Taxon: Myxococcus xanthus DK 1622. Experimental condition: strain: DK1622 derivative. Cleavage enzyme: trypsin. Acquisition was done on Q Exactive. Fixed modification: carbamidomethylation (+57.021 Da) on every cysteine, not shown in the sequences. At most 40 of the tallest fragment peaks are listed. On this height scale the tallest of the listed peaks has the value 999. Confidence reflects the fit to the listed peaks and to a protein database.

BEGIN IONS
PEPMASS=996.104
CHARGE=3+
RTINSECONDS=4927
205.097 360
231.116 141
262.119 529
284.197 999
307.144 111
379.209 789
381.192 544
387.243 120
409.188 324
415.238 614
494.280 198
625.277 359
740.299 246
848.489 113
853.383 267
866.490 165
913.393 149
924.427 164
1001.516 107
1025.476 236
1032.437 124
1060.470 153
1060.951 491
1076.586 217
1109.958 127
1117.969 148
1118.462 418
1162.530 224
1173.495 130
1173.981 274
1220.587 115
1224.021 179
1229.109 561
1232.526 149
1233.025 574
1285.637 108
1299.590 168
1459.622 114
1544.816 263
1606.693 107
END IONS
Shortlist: {"GFGFITQDGGGEDVFCHHTAIN[Deamidated]MDGFR": "50%", "GFGFLTQDGGGEDVFCHHTAIN[Deamidated]MDGFR": "50%"}
I/L variants: identical fragment masses.
Interpreted peaks for the first candidate: 205.097 = b2 | 262.119 = b3 | 379.209 = y3 | 381.192 = a4 | 409.188 = b4 | 625.277 = y5 | 740.299 = y6 | 853.383 = y7 | 924.427 = y8 | 1025.476 = y9 | 1032.437 = y18^2+ | 1060.951 = y19^2+ | 1109.958 = y20-NH3^2+ | 1118.462 = y20^2+ | 1162.530 = y10 | 1173.495 = y21-H2O^2+ | 1173.981 = y21-NH3^2+ | 1224.021 = y22-H2O^2+ | 1233.025 = y22^2+ | 1299.590 = y11 | 1459.622 = y12 | 1606.693 = y13